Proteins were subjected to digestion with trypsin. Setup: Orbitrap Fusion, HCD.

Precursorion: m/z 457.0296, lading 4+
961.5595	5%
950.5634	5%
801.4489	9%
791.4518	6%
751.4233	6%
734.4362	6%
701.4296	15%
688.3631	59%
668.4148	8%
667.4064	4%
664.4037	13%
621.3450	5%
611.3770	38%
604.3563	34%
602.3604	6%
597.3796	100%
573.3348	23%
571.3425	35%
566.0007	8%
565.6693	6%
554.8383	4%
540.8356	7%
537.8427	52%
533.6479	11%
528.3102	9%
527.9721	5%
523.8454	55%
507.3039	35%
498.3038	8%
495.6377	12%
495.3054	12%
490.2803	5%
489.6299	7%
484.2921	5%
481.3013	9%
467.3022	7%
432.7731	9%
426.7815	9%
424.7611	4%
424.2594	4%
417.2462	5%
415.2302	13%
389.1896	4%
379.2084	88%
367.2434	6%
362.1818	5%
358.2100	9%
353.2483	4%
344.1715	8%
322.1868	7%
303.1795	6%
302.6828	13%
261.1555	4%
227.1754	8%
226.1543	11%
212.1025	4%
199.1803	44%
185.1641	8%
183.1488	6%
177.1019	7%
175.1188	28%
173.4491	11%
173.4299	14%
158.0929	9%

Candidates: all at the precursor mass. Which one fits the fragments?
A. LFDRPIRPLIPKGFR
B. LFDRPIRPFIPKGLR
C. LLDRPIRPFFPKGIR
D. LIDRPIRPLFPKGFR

Answer: D, LIDRPIRPLFPKGFR. Number of matched b and y ions: 10 for A, 3 for B, 11 for C and 18 for D.

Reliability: 0.99
Annotated peaks: 379.2084 (y3), 537.8427 (b9(2+)), 199.1803 (a2), 611.3770 (b10(2+)), 507.3039 (y4), 571.3425 (y14(3+)), 604.3563 (y5), 175.1188 (y1), 302.6828 (y5(2+)), 664.4037 (y11(2+)), 495.6377 (y12(3+) iso1), 495.3054 (y12(3+)), 226.1543 (int. PK), 533.6479 (y13(3+)), 481.3013 (b8(2+)), 432.7731 (b7(2+)), 158.0929 (y1-17), 227.1754 (b2), 498.3038 (b4), 322.1868 (y2), 791.4518 (y13-17(2+)), 751.4233 (y6), 367.2434 (int. RPI), 490.2803 (y4-17), 961.5595 (y8), 362.1818 (y3-17), 424.7611 (b7-17(2+) iso1), 424.2594 (b7-17(2+))
Apparently also in the isolation window: M[Oxidation]QINPDKIKDVIGPGGK (4+, m/z 457.25): 261.1555 (y3), 358.2100 (y4), 415.2302 (y5), 528.3102 (y6)